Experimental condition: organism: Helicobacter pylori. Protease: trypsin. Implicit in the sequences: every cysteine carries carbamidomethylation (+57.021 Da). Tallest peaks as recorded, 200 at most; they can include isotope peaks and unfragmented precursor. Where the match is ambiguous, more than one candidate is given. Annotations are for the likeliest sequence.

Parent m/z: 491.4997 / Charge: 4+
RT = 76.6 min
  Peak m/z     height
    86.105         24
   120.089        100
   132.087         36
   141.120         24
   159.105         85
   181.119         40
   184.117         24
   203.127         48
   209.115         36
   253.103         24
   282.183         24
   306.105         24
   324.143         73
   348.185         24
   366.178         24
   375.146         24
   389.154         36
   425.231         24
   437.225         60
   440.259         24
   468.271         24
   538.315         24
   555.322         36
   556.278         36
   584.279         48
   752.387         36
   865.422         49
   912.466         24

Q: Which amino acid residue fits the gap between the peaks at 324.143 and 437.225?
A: Observed difference: 113.082. Matching residue: leucine or isoleucine (L/I). Residue mass: 113.084.

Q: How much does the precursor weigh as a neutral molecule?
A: Applying (m/z − 1.00728) × 4 yields 1961.970 Da.

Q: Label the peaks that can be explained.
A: [(425.23, "y3 +FMK"), (538.32, "y4 +L"), (912.47, "y7 +VCD"), (209.12, "b2 +AH"), (324.14, "b3 +D"), (437.23, "b4 +L"), (584.28, "b5 +F"), (752.39, "b7 +PA"), (865.42, "b8 +L"), (181.12, "a2"), (282.18, "internal-PAL"), (375.15, "internal-VCD"), (389.15, "internal-CDL"), (468.27, "internal-PALW")]

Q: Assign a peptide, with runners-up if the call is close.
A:
1. AHDLFPALWVCDLFMK, 0.99

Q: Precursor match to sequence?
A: By calculation the m/z is 491.4956, which means an error of +8.4 ppm.

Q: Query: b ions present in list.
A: b2, b3, b4, b5, b7 and b8.